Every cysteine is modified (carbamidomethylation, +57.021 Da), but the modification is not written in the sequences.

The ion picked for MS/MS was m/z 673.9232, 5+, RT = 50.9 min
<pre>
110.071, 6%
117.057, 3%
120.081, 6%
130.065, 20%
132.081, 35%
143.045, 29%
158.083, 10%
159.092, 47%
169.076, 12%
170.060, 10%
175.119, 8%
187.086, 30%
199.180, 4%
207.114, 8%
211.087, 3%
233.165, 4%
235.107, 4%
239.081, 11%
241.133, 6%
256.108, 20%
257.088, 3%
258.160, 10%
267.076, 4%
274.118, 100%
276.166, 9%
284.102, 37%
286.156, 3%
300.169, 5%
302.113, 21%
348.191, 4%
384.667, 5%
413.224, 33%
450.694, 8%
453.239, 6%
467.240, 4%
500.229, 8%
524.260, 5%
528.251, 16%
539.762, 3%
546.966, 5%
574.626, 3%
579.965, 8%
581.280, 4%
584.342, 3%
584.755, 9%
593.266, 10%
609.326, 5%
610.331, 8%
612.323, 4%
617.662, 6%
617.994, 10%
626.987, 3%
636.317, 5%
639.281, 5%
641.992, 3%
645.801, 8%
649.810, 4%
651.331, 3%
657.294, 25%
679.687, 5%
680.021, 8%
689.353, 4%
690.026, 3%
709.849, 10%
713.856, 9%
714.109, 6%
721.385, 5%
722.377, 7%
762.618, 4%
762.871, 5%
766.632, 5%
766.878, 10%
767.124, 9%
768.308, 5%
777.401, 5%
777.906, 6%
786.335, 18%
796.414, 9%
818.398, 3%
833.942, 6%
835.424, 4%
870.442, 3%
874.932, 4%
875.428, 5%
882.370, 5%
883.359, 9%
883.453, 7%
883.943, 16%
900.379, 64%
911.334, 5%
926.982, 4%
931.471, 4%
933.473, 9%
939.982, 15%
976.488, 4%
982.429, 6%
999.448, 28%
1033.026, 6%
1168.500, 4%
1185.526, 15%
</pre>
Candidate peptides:
  DWPDARGIWHNNEKSFLIWVNEEDHTR selected as M+1 90%
Modifications: none
Monoisotopic mass: 3363.5810 Da
Matched intensity: 53%
Bond coverage: 12 of 26
Source protein: Creatine kinase U-type, mitochondrial (CKMT1A, P12532)
Location: 243-269
Observed mass: 3364.580 Da (M+1 peak)
Annotated peaks: 274.118: a2 | 900.379: y7 | 159.092: immonium W | 284.102: b2-H2O | 413.224: y3 | 999.448: y8 | 657.294: y5 | 302.113: b2 | 786.335: y6 | 528.251: y4 | 1185.526: y9 | 593.266: y9++ | 258.160: internal WV-CO | 276.166: y2 | 883.359: y7-NH3 | 584.755: y9-NH3++ | 450.694: y7++ | 610.331: internal PDARGI | 175.119: y1 | 500.229: y8++ | 207.114: y3++ | 120.081: immonium F | 982.429: y8-NH3 | 110.071: immonium H | 300.169: internal IW | 882.370: y7-H2O | 384.667: y6-H2O++ | 639.281: y5-H2O | 875.428: y21+++ | 235.107: internal SF | 1168.500: y9-NH3 | 649.810: y10++ | 348.191: internal SFL | 286.156: internal WV

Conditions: Sample origin: Homo sapiens. The proteins were cleaved with trypsin. For these spectra the fragmentation method was HCD.